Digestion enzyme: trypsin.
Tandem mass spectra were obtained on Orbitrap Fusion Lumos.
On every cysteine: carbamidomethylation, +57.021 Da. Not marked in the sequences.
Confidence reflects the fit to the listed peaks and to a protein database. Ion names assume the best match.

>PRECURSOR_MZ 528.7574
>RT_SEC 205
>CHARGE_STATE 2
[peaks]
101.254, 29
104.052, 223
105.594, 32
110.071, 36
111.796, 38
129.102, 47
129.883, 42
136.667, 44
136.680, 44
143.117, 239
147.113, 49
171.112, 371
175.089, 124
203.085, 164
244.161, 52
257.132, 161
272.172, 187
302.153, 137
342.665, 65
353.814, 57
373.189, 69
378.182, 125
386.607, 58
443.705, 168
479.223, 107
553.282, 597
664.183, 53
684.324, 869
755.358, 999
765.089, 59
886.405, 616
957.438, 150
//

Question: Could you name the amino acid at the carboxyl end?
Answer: R (arginine).

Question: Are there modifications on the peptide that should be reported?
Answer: No reportable modification.

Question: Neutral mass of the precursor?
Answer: That works out to 1055.500 Da: (m/z − 1.00728) × 2.

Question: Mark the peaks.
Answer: 755.358 -> y7 | 684.324 -> y6 | 886.405 -> y8 | 553.282 -> y5 | 171.112 -> b2 | 143.117 -> a2 | 104.052 -> Imm-M | 272.172 -> y2 | 443.705 -> y8²⁺ | 203.085 -> int(AM) | 957.438 -> y9 | 302.153 -> b3 | 378.182 -> y7²⁺ | 175.089 -> int(AM-CO) | 479.223 -> y9²⁺ | 373.189 -> b4 | 342.665 -> y6²⁺ | 110.071 -> Imm-H

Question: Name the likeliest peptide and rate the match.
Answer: {"VAMAMGSHPR": "99%"}